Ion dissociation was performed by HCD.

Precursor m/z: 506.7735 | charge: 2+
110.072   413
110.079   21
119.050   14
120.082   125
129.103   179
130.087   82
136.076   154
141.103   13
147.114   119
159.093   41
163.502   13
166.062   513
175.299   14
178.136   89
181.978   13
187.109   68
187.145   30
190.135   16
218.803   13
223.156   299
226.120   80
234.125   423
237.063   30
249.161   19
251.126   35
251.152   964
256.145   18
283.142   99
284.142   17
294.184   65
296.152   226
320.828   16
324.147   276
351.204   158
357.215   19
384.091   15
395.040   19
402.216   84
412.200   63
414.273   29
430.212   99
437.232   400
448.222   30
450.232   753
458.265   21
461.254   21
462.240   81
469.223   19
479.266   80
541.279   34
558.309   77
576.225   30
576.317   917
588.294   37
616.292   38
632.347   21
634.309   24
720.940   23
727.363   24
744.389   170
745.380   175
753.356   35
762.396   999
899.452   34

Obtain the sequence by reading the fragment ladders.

Precursor m/z 506.7735 at 2+ works out to 1011.532 Da neutral mass.

y series, reading in from the C-terminus, initial value water plus a proton (19.018):
y1 147.114: +128.096 = K
y2 294.184: +147.070 = F
y3 351.204: +57.020 = G
y4 479.266: +128.062 = Q
y5 576.317: +97.051 = P
y6 762.396: +186.079 = W
y7 899.452: +137.056 = H
Difference between MH+ and the last y ion: 113.09 = L/I

b series, reading in from the N-terminus, initial value a proton (1.007):
b2 251.152: +250.145 = a gap that fits H + L/I (order open)
b3 437.232: +186.080 = W

Peptide: IHWPQGFK | calculated mass: 1011.529 Da. The ladders do not distinguish L from I.

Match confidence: confident
Ion assignments:
110.07 → immonium H
120.08 → immonium F
129.10 → y_1-H2O
130.09 → y_1-NH3
147.11 → y_1
159.09 → immonium W
223.16 → a_2
226.12 → internal PQ
251.15 → b_2
256.15 → internal WP-CO
283.14 → internal PQG
284.14 → internal WP
294.18 → y_2
296.15 → internal HW-CO
324.15 → internal HW
351.20 → y_3
412.20 → internal WPQ
430.21 → internal PQGF
437.23 → b_3
450.23 → y_7 2+
461.25 → y_4-H2O
462.24 → y_4-NH3
469.22 → internal WPQG
479.27 → y_4
576.32 → y_5
762.40 → y_6
899.45 → y_7